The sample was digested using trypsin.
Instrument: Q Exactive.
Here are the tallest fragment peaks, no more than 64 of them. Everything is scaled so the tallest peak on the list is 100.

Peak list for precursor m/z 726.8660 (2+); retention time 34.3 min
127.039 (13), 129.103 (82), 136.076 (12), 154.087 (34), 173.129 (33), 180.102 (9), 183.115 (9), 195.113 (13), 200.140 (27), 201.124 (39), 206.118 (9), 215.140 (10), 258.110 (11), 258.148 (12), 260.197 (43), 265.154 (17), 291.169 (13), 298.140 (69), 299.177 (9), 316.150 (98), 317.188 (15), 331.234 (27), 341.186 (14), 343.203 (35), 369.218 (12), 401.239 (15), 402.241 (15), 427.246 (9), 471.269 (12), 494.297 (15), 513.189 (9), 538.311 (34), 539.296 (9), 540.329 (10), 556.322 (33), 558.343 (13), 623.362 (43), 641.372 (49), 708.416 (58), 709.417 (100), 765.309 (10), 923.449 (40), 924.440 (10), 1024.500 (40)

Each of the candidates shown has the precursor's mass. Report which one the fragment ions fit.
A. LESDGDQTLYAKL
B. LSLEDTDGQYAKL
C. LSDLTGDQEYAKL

C. Matched b and y ion counts: 4 for A, 4 for B and 7 for C.

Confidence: confident, 99%
Peak labels: y2+ +KL = 260.197 | y3+ +A = 331.234 | y4+ +Y = 494.297 | y8+ = 923.449 | y9+ +T = 1024.500 | b2+ +LS = 201.124 | b3+ +D = 316.150 | b2-H2O+ = 183.115 | b3-H2O+ = 298.140 | a2+ = 173.129 | Imm-Y = 136.076